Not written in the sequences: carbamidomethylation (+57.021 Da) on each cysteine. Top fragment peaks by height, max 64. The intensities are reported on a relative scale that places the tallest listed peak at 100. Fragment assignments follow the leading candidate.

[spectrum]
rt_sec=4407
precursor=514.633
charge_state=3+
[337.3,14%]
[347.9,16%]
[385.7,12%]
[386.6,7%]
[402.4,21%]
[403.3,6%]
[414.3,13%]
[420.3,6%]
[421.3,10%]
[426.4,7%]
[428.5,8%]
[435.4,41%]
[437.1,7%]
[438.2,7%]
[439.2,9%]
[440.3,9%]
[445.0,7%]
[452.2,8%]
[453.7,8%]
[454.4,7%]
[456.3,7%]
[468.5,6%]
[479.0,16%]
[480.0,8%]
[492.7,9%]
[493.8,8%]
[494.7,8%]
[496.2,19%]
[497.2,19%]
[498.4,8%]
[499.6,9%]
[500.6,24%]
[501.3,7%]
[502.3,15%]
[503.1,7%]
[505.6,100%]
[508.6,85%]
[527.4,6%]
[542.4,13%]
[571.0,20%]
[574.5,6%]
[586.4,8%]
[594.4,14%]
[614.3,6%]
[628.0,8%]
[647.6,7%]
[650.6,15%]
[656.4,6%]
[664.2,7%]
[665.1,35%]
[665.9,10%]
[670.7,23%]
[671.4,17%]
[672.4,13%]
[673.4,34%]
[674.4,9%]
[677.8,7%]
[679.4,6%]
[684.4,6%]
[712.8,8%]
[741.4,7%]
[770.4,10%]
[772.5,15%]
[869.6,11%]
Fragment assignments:
b10-H2O^2+: 505.6
p-H2O^3+: 508.6
b8^2+: 435.4
y6: 673.4
y3: 402.4
b11^2+: 571.0
b9^2+: 479.0
y7: 772.5
y6^2+: 337.3
b5: 542.4
b4: 414.3
b7^2+: 385.7
b8: 869.6
b7: 770.4
y6 13C: 674.4
b12^2+: 628.0
y5: 586.4
y6-NH3: 656.4
b13^2+: 684.4
y3 13C: 403.3
Match: KTALQPMVSALNIR (prob. 99%)
Mods: none | Calculated monoisotopic mass: 1540.8759 Da | Share of listed intensity explained: 50% | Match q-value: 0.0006 | Protein's organism: Homo sapiens | Observed mass: 1540.877 Da | Order not fixed by the main ion series: K1-L4, P6-M7, A10-L11

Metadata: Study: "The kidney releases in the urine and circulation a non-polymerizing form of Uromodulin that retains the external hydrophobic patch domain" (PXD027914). The sample derives from Homo sapiens. The sample: method: Orbitrap Fusion Lumos, trypsin digest, CID. Proteolysis: trypsin. Ions fragmented via CID. Expect fragment mass errors of up to 0.5 m/z.